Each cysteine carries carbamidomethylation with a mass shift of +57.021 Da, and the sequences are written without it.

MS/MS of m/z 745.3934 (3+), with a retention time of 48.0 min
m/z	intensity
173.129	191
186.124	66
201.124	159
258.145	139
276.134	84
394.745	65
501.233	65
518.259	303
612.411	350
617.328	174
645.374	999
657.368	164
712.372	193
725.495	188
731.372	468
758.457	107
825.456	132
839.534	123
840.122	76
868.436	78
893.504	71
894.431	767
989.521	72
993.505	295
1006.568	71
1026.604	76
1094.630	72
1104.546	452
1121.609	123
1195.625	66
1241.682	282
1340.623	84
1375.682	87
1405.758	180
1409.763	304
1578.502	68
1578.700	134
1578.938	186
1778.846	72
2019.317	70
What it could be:
#1 KVITGILNADSEVYNVNEQK	highly likely, 90%
Molecular formula: C97H160N26O34; Error: -0.3 ppm; Share of listed intensity explained: 49%; Backbone bonds with an ion: 9 of 19; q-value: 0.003; From protein: Elongation factor G (fusA, A0A0B7GUM4); Position in protein: 321-340; Observed mass: 2233.158 Da; Order not fixed by the main ion series: K1-G5, A9-E12, N17-K20
Annotation: 258.145 = y2-NH3, 501.233 = y4-NH3, 518.259 = y4, 612.411 = b6, 617.328 = y5, 725.495 = b7, 731.372 = y6, 839.534 = b8, 868.436 = y15^2, 894.431 = y7, 993.505 = y8, 1094.630 = b11-H2O, 1104.546 = y9-H2O, 1241.682 = b12

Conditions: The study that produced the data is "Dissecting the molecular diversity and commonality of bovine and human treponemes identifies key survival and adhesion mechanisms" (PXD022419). Sample conditions: organism: Treponema phagedenis; material: cell pellet. Digestion: trypsin. Spectra were acquired on Q Exactive.